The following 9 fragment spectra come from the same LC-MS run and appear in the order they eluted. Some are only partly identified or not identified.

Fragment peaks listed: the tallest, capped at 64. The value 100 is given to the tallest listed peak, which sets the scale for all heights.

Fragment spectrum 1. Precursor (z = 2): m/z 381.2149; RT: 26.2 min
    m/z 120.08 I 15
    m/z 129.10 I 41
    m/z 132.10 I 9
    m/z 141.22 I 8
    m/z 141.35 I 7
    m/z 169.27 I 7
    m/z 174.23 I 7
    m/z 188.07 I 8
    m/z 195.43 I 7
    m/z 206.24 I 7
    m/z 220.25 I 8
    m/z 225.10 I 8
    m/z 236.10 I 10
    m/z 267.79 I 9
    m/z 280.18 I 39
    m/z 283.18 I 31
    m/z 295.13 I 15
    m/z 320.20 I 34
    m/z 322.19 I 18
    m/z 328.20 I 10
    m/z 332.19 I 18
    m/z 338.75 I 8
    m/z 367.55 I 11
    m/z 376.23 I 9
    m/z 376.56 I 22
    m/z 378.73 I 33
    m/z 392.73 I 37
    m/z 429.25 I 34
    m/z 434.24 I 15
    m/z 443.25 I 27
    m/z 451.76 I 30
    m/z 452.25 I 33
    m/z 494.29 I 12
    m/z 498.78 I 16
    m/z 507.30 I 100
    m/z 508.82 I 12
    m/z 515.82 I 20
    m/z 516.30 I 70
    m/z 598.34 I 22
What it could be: unassigned

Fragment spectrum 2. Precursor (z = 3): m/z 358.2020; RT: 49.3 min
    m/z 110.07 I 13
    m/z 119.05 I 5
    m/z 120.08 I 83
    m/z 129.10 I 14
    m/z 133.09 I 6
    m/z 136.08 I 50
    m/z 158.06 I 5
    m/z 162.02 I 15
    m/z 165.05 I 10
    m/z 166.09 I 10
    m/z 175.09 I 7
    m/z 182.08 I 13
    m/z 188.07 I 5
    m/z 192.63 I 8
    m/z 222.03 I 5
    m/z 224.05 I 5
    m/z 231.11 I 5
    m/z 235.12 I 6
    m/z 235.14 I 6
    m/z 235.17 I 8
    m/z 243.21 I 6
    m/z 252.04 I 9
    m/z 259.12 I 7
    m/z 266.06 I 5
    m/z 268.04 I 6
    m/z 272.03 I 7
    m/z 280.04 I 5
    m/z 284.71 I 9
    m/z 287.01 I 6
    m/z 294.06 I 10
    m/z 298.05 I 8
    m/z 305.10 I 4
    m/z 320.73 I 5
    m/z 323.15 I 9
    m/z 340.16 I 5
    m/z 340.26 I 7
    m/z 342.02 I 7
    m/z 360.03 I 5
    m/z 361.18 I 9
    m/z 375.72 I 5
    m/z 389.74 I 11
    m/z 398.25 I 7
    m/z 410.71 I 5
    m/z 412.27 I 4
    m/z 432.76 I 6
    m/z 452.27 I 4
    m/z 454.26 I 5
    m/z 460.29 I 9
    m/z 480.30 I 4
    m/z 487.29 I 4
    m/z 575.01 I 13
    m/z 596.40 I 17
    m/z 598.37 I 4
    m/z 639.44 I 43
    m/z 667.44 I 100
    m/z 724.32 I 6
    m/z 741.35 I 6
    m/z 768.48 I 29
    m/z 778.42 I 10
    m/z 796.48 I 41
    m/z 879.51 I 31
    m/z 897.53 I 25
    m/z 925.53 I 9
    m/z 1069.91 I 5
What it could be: not identified

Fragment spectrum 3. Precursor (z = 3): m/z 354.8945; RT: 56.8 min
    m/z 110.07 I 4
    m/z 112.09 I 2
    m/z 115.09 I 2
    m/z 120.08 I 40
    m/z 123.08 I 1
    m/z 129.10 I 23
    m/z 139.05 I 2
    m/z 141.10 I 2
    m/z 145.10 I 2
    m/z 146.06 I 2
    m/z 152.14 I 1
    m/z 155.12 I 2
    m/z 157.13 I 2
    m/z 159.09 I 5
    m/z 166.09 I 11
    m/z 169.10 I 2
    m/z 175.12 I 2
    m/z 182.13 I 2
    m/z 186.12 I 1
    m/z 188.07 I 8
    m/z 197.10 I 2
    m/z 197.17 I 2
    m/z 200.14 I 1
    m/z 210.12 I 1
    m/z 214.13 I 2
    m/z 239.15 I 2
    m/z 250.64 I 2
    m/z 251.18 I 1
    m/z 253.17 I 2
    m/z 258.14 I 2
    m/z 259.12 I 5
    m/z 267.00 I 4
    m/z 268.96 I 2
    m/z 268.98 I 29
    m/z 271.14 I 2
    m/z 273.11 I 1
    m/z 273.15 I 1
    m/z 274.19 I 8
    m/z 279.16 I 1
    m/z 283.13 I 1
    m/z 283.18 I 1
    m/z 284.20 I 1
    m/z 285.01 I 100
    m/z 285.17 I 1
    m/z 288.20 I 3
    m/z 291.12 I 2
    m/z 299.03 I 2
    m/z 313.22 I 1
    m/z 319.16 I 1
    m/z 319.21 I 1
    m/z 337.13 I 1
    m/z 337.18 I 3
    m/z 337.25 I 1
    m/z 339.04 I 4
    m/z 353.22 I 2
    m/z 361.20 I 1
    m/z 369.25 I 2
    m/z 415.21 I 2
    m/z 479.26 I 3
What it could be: no reliable match

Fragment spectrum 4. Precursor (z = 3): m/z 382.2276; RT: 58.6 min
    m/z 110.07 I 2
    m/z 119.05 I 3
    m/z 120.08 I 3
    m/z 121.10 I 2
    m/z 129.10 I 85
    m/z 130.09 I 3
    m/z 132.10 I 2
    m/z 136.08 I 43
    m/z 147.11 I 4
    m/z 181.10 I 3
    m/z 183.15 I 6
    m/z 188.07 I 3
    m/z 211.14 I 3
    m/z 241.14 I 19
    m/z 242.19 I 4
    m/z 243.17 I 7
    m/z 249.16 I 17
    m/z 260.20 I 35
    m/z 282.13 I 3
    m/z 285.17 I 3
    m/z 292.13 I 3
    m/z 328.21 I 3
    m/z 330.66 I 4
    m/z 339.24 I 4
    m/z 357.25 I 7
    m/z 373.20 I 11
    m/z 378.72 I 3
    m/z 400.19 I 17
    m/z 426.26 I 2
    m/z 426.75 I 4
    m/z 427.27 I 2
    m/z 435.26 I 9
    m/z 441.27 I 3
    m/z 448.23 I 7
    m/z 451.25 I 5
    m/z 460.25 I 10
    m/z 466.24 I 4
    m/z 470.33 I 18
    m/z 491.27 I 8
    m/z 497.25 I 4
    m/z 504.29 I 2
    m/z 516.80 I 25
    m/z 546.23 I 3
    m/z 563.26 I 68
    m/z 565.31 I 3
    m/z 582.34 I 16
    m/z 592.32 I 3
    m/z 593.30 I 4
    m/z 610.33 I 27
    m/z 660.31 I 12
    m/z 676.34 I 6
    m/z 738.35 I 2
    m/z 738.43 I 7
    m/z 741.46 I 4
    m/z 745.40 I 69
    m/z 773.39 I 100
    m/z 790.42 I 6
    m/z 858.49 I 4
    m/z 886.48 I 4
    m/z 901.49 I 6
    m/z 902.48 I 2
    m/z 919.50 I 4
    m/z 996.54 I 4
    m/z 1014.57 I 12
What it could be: no confident match
Part of the spectrum fits: IYQRDPLKL, charge 3, m/z 382.56; its peaks: 132.10 y1+, 260.20 y2+, 470.33 y4+, 676.34 b5+, 741.46 y6+, 773.39 b6+, 886.48 b7+, 1014.57 b8+

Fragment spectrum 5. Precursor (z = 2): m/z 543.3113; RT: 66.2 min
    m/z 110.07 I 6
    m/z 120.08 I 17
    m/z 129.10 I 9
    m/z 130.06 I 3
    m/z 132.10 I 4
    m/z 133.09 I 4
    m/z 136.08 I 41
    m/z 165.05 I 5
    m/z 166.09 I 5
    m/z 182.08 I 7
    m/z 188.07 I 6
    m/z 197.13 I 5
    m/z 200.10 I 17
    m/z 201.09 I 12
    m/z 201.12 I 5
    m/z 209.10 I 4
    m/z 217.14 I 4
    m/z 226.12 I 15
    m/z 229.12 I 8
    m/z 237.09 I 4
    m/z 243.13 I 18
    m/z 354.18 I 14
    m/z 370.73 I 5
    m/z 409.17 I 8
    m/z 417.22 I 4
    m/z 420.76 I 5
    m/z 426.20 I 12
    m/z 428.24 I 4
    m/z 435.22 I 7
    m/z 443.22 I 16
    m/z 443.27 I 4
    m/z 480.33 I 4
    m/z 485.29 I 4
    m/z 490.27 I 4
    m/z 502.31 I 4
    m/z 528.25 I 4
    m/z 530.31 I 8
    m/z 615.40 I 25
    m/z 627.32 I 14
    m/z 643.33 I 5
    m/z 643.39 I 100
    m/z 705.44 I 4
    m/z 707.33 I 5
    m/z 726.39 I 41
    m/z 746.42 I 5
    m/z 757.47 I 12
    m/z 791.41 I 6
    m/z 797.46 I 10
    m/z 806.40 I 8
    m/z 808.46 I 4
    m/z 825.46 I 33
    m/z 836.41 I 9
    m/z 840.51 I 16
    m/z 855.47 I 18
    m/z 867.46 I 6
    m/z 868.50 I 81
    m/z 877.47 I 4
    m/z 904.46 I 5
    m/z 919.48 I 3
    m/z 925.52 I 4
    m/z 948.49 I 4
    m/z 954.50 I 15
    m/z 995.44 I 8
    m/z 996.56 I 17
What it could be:
* YPRLLPQQA, probability 95%
Peak assignments: 136.08 imm(Y), 200.10 y2-H2O+, 201.09 y2-NH3+, 354.18 int(PQQ), 370.73 b6++, 417.22 b3+, 426.20 y4-NH3+, 443.22 y4+, 480.33 int(PRLL), 490.27 b8-NH3++, 502.31 a4+, 530.31 b4+, 615.40 a5+, 643.39 b5+, 705.44 int(PRLLPQ), 840.51 a7+, 868.50 b7+, 996.56 b8+

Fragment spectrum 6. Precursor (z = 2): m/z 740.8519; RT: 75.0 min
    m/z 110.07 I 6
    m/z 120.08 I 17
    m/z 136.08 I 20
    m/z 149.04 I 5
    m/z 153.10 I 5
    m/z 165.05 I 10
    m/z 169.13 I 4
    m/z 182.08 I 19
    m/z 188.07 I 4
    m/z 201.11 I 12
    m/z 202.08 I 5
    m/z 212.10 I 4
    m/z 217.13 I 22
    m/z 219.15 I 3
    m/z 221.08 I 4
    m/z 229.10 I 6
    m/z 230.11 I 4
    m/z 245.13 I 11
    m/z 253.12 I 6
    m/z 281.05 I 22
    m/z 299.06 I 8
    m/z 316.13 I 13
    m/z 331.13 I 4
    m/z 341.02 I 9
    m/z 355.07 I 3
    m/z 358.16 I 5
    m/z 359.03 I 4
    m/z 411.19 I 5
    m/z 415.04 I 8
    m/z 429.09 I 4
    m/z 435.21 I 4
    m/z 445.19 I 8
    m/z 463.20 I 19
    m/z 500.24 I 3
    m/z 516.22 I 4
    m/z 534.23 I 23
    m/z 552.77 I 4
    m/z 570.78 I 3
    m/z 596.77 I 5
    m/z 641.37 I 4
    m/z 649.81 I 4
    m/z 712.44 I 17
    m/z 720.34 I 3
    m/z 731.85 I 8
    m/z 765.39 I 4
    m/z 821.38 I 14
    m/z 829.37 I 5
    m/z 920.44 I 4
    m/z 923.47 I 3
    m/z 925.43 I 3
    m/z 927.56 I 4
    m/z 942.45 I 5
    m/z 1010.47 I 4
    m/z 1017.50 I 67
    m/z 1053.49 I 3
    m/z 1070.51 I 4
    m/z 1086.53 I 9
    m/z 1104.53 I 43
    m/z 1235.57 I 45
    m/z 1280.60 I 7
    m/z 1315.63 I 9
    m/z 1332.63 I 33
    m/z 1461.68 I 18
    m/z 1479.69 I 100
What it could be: no peptide assigned

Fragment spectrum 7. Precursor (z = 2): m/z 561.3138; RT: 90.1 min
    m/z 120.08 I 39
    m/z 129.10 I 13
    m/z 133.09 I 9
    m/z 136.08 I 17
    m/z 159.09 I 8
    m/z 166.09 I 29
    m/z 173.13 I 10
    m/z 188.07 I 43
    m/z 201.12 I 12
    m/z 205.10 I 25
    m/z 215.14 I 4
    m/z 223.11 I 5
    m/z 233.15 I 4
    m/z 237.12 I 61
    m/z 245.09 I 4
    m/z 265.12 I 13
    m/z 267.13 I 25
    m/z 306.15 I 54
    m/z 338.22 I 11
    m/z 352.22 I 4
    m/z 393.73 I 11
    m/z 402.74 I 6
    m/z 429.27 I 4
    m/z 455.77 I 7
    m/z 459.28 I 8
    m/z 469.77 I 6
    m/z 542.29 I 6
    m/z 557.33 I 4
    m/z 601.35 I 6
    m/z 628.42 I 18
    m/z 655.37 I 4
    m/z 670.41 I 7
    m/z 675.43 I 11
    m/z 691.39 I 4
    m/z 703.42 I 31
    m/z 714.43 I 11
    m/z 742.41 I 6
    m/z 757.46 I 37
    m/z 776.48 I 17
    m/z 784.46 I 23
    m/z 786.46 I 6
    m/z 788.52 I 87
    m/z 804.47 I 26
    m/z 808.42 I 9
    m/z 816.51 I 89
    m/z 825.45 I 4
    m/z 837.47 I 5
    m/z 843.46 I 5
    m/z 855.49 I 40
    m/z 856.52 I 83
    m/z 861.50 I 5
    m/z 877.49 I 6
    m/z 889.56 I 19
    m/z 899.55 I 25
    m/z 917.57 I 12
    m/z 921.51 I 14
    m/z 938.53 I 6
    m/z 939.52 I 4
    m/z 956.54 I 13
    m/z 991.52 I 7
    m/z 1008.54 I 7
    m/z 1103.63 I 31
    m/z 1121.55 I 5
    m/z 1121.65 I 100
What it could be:
* ISIKDLNATF, probability 99%
Peak assignments: 120.08 imm(F), 166.09 y1+, 173.13 a2+, 201.12 b2+, 267.13 y2+, 469.77 b9-H2O++, 557.33 b5+, 670.41 b6+, 784.46 b7+, 808.42 y7+, 855.49 b8+, 921.51 y8+, 938.53 b9-H2O+, 939.52 b9-NH3+, 956.54 b9+, 991.52 y9-NH3+, 1008.54 y9+

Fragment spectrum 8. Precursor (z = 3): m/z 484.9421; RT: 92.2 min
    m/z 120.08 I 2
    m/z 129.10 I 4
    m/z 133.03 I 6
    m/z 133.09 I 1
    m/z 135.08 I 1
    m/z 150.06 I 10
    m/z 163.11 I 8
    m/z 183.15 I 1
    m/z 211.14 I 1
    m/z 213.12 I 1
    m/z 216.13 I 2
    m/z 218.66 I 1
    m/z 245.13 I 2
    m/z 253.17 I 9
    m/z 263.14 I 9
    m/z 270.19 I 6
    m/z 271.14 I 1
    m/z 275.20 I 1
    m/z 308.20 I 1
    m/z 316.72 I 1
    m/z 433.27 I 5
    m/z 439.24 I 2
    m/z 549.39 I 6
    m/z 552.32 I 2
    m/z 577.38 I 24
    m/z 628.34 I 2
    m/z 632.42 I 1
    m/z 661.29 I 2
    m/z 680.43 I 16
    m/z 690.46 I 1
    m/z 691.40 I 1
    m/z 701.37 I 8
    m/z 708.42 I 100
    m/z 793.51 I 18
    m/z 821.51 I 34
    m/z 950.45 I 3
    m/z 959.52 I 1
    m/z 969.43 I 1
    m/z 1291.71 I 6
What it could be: unassigned

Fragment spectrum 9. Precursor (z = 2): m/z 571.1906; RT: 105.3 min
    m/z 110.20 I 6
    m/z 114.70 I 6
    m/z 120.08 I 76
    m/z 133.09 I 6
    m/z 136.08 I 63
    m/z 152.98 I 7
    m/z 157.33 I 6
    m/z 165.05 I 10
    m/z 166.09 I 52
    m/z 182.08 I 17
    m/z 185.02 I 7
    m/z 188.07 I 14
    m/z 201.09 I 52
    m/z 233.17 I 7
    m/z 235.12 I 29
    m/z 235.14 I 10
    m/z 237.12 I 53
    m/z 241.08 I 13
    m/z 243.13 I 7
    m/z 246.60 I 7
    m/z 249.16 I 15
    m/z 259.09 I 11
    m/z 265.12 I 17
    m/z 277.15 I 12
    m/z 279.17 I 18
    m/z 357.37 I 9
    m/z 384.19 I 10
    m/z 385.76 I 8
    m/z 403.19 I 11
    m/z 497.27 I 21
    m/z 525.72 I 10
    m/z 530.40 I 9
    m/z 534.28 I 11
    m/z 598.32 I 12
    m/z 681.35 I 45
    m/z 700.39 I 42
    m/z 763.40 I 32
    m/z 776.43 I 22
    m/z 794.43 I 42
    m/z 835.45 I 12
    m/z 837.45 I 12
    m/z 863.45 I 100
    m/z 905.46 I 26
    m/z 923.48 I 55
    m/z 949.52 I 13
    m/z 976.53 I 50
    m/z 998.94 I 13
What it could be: no reliable match

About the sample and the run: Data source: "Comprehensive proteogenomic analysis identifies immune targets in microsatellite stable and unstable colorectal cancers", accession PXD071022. This one is from Homo sapiens. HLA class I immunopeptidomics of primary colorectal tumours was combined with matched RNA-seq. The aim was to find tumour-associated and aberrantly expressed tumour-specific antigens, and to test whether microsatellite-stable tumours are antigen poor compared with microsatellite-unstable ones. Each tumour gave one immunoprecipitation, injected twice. Sample details: material: primary tumor tissue (colon); clinical group: colorectal adenocarcinoma; extract: HLA class I peptides (W6/32 immunoprecipitation). The samples were not digested with a protease. The instrument used was Orbitrap Ascend.